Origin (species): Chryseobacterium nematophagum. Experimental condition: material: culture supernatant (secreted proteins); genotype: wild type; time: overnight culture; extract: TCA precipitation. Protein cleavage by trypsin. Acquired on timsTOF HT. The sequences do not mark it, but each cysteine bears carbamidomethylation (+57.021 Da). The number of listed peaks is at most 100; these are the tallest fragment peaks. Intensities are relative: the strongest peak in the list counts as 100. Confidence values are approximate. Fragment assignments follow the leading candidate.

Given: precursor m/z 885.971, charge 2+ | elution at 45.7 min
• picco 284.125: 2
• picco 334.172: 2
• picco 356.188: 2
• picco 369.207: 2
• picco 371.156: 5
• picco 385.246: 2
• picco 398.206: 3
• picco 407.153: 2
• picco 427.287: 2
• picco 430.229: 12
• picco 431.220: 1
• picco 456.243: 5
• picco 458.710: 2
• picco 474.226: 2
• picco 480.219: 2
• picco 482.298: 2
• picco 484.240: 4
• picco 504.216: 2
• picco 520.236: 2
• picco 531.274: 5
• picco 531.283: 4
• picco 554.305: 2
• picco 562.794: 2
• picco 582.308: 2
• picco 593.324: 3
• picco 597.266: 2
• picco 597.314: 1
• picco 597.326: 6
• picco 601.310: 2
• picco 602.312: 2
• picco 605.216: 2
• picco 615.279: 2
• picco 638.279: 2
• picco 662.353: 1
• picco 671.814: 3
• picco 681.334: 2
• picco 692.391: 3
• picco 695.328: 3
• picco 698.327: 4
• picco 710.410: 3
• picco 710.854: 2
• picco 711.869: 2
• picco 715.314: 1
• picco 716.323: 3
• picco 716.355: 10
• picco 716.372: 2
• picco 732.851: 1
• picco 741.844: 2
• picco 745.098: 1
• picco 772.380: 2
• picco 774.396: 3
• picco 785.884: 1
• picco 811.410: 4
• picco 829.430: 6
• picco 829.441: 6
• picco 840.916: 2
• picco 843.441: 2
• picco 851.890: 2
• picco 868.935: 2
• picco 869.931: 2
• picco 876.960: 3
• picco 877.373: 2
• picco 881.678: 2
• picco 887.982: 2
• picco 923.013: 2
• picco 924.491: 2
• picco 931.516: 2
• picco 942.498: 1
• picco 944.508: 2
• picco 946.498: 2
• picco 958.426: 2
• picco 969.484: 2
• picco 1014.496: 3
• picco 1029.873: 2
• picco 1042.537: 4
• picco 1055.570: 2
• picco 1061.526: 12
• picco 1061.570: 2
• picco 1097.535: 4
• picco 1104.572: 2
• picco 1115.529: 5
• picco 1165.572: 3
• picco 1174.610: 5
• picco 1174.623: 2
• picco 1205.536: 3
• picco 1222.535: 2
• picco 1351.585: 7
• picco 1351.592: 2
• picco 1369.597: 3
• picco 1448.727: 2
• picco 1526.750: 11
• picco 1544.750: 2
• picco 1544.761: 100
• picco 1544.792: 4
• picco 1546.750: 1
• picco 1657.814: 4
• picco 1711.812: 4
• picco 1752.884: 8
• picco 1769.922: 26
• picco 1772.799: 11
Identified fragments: 284.125: internal-PDA, 371.156: internal-PDAS, 430.229: y4, 484.240: internal-PDASL, 531.274: y5, 597.326: b6, 602.312: y6, 615.279: internal-PDASLM, 692.391: b7-H2O, 710.410: b7, 716.355: y7, 829.430: y16^2, 829.441: y8, 876.960: precursor-H2O^2, 924.491: b9-H2O, 942.498: b9, 1055.570: b10, 1061.526: y10, 1174.610: y11, 1526.750: y15-H2O, 1544.761: y15
Hits:
  LLPDASLMTINATPEGK: 99%
Molecular formula: C77H131N19O26S
Monoisotopic mass: 1769.9233 Da
Source protein: Biopolymer transporter ExbD (D1631_17610, A0A3M7L7W5)
Taxon: Chryseobacterium nematophagum
Observed mass: 1769.927 Da
Order not fixed by the main ion series: P3-S6, M8-T9, P14-K17